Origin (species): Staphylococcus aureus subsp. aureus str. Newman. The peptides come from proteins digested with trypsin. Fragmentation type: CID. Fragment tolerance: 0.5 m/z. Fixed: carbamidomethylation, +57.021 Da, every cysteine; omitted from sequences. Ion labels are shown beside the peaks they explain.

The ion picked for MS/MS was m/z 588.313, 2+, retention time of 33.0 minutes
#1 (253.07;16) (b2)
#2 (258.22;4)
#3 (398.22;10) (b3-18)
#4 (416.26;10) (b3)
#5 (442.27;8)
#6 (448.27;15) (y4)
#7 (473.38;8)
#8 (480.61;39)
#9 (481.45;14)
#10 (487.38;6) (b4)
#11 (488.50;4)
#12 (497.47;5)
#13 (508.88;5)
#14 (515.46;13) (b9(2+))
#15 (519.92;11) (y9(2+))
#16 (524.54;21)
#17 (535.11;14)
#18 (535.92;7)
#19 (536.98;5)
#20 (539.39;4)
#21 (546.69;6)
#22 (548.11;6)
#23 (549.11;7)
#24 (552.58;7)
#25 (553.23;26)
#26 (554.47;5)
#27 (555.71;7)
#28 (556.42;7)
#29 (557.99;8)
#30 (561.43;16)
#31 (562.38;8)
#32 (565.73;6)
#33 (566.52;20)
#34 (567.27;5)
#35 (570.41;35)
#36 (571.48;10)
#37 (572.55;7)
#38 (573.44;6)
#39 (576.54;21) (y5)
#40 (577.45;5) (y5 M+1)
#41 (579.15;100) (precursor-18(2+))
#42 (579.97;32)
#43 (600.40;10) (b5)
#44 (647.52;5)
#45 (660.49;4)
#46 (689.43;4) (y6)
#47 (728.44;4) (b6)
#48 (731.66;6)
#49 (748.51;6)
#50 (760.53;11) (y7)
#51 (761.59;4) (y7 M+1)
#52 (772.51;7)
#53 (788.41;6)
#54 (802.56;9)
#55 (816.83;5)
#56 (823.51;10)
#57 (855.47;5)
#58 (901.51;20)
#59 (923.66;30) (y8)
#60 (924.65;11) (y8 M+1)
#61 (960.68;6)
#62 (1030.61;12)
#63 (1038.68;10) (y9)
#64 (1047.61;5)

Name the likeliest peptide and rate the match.
#1 HDYALKPFGK - 99%

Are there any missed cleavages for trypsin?
It has none.

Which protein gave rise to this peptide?
Phosphopentomutase (deoB, A6QDC3), residues 213 to 222.

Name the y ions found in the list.
y4, y5, y6, y7, y8 and y9.